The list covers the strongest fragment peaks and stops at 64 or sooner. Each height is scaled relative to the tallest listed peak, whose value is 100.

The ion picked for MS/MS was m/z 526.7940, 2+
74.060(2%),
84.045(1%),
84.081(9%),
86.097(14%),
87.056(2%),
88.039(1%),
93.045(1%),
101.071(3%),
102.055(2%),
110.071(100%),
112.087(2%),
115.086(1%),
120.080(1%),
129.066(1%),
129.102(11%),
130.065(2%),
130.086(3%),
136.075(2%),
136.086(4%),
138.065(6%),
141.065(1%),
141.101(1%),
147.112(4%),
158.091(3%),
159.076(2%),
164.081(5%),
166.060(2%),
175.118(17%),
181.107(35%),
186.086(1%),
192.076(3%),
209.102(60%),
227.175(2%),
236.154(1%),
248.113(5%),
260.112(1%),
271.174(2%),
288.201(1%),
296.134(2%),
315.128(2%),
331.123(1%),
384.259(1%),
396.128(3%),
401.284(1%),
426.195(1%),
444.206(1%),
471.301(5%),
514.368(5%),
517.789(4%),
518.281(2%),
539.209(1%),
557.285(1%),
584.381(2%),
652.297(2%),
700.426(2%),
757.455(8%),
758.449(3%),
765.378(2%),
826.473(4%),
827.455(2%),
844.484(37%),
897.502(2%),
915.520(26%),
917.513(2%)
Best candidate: HASGGELLLR (0.99)
Modifications: none
Monoisotopic mass: 1051.5774 Da
Error: -3.8 ppm
Explained intensity: 78%
Bond coverage: 8 of 9
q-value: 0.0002
Species: Nitrospira moscoviensis
Precursor neutral mass: 1051.573 Da
Peaks accounted for: 84.045 -> immonium E-H2O | 86.097 -> immonium L/I | 102.055 -> immonium E | 110.071 -> immonium H | 112.087 -> immonium R-NH3 | 141.065 -> int. AS-H2O | 158.091 -> y1-NH3 | 159.076 -> int. AS | 175.118 -> y1 | 181.107 -> a2 | 209.102 -> b2 | 227.175 -> int. LL | 271.174 -> y2-NH3 | 288.201 -> y2 | 296.134 -> b3 | 331.123 -> int. SGGE | 384.259 -> y3-NH3 | 401.284 -> y3 | 514.368 -> y4 | 517.789 -> precursor-H2O(2+) | 518.281 -> precursor-NH3(2+) | 652.297 -> b7 | 700.426 -> y6 | 757.455 -> y7 | 765.378 -> b8 | 826.473 -> y8-H2O | 827.455 -> y8-NH3 | 844.484 -> y8 | 897.502 -> y9-H2O | 915.520 -> y9

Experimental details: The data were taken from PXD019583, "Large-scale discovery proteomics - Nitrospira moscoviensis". organism=Nitrospira moscoviensis. Recorded for this sample: run type: fraction series; strain: M-1; genome: NZ_CP011801.1; material: cells; medium: NOB mineral salts medium with nitrite; setting: membrane bioreactor, steady state; extract: soluble protein fraction, high pH reversed-phase fractionated; fraction: high pH fraction 3. Protein digestion was performed with trypsin. The data come from Q Exactive.